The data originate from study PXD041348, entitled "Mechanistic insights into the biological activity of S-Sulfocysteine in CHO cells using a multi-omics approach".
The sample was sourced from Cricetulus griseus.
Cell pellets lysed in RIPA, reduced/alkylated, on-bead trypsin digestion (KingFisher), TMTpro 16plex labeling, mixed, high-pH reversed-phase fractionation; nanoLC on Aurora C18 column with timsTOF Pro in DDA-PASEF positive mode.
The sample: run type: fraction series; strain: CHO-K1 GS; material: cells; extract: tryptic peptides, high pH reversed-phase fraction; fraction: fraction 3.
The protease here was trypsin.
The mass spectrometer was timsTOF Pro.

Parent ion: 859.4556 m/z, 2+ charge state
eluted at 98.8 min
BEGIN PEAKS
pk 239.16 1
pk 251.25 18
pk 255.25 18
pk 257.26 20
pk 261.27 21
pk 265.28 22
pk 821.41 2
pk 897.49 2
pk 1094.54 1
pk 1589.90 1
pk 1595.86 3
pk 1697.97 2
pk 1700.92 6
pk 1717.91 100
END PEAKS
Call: (+304.21)-DVNGMVTDMK(+304.21) 0.60 or something else 0.40
Matched peaks:
BEGIN PEAKS
pk 239.16 1 "unassigned"
pk 251.25 18 "unassigned"
pk 255.25 18 "unassigned"
pk 257.26 20 "unassigned"
pk 261.27 21 "unassigned"
pk 265.28 22 "unassigned"
pk 821.41 2 "b5"
pk 897.49 2 "y5"
pk 1094.54 1 "unassigned"
pk 1589.90 1 "unassigned"
pk 1595.86 3 "unassigned"
pk 1697.97 2 "unassigned"
pk 1700.92 6 "unassigned"
pk 1717.91 100 "precursor"
END PEAKS